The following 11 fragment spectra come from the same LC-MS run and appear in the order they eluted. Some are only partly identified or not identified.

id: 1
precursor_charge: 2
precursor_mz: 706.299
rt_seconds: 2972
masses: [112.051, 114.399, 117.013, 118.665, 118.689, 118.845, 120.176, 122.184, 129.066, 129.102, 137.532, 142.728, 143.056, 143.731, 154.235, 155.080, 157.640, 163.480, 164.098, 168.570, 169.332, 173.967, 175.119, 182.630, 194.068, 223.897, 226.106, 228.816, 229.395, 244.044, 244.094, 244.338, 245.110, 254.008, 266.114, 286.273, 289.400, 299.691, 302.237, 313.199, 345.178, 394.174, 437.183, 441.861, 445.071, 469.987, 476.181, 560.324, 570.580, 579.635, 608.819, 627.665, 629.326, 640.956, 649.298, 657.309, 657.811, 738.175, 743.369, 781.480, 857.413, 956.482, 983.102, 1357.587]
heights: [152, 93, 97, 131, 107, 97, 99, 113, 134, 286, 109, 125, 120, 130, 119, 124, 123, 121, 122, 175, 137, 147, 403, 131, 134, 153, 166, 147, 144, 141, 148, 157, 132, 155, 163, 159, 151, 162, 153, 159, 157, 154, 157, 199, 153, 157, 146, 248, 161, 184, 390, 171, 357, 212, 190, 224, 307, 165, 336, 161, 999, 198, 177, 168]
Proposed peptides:
* S(+79.97)SSNVNGGPELDR | about even
* SS(+79.97)SNVNGGPELDR | less likely
* SSS(+79.97)NVNGGPELDR | less likely
What each peak is, assuming the first:
175.119: y1
629.326: y5
743.369: y7
857.413: y8
956.482: y9
244.094: b3-H3PO4
657.309: precursor-H3PO4++
657.811: precursor-H3PO4++ iso1

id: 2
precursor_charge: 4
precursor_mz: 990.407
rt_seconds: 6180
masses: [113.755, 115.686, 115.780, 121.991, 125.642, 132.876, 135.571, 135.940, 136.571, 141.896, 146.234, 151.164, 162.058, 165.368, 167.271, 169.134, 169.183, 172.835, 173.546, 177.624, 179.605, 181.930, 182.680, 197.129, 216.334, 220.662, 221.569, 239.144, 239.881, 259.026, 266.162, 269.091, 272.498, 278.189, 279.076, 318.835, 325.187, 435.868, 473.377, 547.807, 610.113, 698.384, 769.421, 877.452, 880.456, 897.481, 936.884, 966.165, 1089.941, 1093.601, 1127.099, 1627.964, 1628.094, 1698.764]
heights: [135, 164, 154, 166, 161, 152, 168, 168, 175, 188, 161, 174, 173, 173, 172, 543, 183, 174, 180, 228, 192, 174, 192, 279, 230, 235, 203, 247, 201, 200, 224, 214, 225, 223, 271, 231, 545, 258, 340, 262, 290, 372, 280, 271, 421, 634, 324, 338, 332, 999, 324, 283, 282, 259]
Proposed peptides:
* ENPC(+57.02)SDKT(+79.97)PEEHGLYDGSTDEES(+79.97)GAPVQAAETLHK | less likely
* ENPC(+57.02)SDKT(+79.97)PEEHGLYDGS(+79.97)TDEESGAPVQAAETLHK | less likely
* ENPC(+57.02)S(+79.97)DKT(+79.97)PEEHGLYDGSTDEESGAPVQAAETLHK | less likely
What each peak is, assuming the first:
698.384: y6
769.421: y7
897.481: y8
1093.601: y10
266.162: y2-H2O
880.456: y8-NH3

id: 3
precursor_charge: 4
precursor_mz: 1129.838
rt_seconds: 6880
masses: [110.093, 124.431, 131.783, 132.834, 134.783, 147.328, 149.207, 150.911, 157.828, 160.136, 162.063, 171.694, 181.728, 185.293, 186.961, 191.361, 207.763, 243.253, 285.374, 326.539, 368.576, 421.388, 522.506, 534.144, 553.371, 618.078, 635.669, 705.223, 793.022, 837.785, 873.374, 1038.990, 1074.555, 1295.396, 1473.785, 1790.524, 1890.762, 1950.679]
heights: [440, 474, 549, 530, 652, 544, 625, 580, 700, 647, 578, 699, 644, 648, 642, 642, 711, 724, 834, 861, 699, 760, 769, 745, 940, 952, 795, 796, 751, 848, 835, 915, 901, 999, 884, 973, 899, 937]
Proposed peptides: no confident match

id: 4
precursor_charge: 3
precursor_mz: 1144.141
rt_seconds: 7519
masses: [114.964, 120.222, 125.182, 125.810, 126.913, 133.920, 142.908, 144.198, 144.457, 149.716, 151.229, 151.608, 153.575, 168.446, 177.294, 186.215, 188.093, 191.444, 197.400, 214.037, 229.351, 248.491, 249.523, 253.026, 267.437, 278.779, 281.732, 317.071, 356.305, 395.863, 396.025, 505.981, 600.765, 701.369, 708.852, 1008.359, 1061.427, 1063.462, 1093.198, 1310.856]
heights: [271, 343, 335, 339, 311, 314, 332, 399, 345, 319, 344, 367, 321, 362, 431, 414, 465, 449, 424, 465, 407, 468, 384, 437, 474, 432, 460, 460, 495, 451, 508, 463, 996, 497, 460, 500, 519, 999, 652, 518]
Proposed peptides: no reliable match

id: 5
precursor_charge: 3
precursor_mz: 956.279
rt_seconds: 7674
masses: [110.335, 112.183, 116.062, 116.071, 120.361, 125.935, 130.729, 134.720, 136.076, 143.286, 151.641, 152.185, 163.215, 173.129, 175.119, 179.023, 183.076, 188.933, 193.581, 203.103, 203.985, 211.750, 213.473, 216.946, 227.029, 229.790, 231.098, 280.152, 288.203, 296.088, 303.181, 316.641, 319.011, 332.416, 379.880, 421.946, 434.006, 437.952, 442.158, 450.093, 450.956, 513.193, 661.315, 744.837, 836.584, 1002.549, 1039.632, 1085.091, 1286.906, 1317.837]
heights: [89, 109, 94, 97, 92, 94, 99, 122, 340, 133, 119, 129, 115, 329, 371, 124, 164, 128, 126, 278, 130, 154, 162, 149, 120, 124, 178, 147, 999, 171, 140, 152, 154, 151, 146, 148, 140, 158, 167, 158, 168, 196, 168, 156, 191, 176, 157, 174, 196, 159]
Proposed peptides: no confident match

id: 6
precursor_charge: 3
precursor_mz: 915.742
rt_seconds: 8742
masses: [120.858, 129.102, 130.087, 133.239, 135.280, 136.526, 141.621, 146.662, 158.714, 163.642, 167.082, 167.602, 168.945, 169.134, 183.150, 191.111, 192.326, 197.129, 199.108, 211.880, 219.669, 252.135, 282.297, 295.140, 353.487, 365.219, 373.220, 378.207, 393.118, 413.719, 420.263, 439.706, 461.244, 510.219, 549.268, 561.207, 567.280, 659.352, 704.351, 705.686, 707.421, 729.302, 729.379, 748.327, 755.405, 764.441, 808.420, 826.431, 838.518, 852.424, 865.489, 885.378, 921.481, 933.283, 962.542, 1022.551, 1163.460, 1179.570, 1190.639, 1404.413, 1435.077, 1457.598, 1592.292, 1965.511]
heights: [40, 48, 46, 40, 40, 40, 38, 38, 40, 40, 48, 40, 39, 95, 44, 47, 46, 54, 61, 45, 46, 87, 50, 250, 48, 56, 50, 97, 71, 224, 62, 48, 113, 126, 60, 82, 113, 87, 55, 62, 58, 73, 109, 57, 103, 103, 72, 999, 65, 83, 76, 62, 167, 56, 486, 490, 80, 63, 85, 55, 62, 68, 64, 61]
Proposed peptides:
* TPT(+79.97)PSTPGDTQPNT(+79.97)PAPVPPAEDGIK | less likely
* TPTPST(+79.97)PGDTQPNT(+79.97)PAPVPPAEDGIK | less likely
* TPTPS(+79.97)TPGDTQPNT(+79.97)PAPVPPAEDGIK | less likely
* TPTPSTPGDT(+79.97)QPNT(+79.97)PAPVPPAEDGIK | less likely
What each peak is, assuming the first:
729.379: y7
826.431: y8
413.719: y8++
1022.551: y10
1190.639: y12
199.108: b2
1163.460: b11
129.102: y1-H2O
130.087: y1-NH3
808.420: y8-H2O
567.280: b6-H3PO4
1457.598: b14-H3PO4
365.219: internal-PAPV
393.118: internal-PNT(+79.97)
510.219: internal-PPAED
561.207: internal-PNT(+79.97)PA

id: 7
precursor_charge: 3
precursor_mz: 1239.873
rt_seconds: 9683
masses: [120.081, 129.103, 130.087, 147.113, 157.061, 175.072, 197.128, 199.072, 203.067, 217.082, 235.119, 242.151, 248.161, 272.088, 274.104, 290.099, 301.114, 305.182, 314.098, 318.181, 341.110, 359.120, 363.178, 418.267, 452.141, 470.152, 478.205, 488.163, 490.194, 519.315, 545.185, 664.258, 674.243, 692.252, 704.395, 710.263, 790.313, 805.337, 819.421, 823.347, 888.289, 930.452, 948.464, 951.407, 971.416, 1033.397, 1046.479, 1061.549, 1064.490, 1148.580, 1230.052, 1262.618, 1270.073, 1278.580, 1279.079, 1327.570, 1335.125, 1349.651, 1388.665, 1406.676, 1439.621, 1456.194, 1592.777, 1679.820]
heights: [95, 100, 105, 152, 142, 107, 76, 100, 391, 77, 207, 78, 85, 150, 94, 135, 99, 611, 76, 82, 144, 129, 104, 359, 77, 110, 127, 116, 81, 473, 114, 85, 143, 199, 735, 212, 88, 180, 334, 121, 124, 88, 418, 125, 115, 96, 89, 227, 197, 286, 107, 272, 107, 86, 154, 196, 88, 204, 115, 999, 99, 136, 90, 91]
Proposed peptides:
* SDSSEGFLQLPHQDS(+79.97)QDSSSVGSNSLEDGQTLGTK | more likely than not
* SDSSEGFLQLPHQDSQDS(+79.97)SSVGSNSLEDGQTLGTK | less likely
* SDSSEGFLQLPHQDSQDSS(+79.97)SVGSNSLEDGQTLGTK | less likely
What each peak is, assuming the first:
147.113: y1
248.161: y2
305.182: y3
418.267: y4
519.315: y5
704.395: y7
819.421: y8
948.464: y9
1061.549: y10
1148.580: y11
1262.618: y12
1349.651: y13
1406.676: y14
1592.777: y16
1679.820: y17
1327.570: y25++
203.067: b2
290.099: b3
710.263: b7
823.347: b8
951.407: b9
1064.490: b10
129.103: y1-H2O
130.087: y1-NH3
930.452: y9-H2O
1388.665: y14-H2O
1230.052: y24-H3PO4++
1278.580: y25-H3PO4++
1335.125: y26-H3PO4++
1439.621: y27-NH3++
272.088: b3-H2O
359.120: b4-H2O
488.163: b5-H2O
545.185: b6-H2O
692.252: b7-H2O
805.337: b8-H2O
1046.479: b10-H2O
175.072: a2
199.072: internal-SE-H2O
217.082: internal-SE
235.119: internal-PH
242.151: internal-LQ
274.104: internal-SEG
301.114: internal-DGQ
318.181: internal-GFL
363.178: internal-PHQ
478.205: internal-PHQD
120.081: imm(F)
1279.079: y25-H3PO4++ iso1

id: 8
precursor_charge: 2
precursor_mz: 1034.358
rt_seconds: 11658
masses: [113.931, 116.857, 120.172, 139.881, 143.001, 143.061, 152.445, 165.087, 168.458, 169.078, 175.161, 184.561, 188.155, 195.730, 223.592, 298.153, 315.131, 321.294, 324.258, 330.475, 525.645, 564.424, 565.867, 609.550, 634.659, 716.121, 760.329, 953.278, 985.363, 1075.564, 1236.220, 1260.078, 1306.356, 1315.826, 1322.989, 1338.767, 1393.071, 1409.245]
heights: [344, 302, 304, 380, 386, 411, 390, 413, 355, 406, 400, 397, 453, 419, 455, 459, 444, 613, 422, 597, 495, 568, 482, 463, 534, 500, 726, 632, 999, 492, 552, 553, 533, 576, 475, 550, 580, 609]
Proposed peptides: not identified

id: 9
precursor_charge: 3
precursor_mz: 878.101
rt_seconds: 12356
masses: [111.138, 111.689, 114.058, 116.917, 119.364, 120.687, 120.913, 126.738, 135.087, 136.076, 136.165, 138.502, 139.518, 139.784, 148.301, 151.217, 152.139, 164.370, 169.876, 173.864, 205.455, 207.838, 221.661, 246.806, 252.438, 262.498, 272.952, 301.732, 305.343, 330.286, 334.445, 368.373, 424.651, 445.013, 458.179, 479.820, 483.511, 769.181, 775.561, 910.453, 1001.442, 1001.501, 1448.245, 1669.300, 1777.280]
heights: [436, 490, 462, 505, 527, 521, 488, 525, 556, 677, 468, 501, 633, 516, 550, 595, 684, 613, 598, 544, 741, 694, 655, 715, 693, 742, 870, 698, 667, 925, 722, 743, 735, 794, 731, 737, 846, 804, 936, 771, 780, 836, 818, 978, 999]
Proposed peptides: none found

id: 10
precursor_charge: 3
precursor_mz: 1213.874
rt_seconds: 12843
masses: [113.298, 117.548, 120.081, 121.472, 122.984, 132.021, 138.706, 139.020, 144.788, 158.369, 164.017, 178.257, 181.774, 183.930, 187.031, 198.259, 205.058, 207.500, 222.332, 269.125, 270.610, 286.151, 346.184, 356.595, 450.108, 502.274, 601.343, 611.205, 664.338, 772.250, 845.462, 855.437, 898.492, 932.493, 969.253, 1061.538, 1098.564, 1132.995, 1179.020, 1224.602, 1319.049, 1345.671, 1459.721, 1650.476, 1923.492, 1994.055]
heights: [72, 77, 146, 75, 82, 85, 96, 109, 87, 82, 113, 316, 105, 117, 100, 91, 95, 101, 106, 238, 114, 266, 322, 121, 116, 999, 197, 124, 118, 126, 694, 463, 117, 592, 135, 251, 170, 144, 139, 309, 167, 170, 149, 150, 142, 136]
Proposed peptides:
* ERPPFIDLETFNAGS(+79.97)DAGSDSEYESPFVGVGNR | less likely
* ERPPFIDLETFNAGSDAGS(+79.97)DSEYESPFVGVGNR | less likely
* ERPPFIDLETFNAGSDAGSDS(+79.97)EYESPFVGVGNR | less likely
What each peak is, assuming the first:
346.184: y3
502.274: y5
601.343: y6
845.462: y8
932.493: y9
1061.538: y10
1224.602: y11
286.151: b2
855.437: b7
1345.671: b11
1459.721: b12
269.125: b2-NH3
664.338: b11-H2O++
120.081: imm(F)

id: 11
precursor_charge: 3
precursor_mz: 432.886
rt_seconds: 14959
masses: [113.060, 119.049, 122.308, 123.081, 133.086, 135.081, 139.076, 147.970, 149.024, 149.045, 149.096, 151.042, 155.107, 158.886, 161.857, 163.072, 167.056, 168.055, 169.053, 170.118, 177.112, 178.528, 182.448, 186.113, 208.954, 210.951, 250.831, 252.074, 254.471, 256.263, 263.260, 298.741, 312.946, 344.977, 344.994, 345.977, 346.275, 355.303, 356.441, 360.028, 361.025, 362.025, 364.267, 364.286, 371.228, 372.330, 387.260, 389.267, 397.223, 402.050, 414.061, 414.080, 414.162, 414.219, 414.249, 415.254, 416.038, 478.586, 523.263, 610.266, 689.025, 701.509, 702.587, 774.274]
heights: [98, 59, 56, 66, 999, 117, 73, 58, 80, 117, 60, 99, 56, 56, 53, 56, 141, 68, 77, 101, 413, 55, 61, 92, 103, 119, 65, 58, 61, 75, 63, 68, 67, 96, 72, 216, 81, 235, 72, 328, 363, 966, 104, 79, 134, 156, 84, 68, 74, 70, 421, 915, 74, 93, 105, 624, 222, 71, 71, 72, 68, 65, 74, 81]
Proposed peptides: none found

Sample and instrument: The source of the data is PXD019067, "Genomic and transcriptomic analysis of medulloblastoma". Species of origin: Mus musculus. Sample details: material: cerebellar neural progenitor cells (primary culture); extract: phosphopeptides. Protease for the digest: trypsin. Instrument for these spectra: LTQ Orbitrap Elite.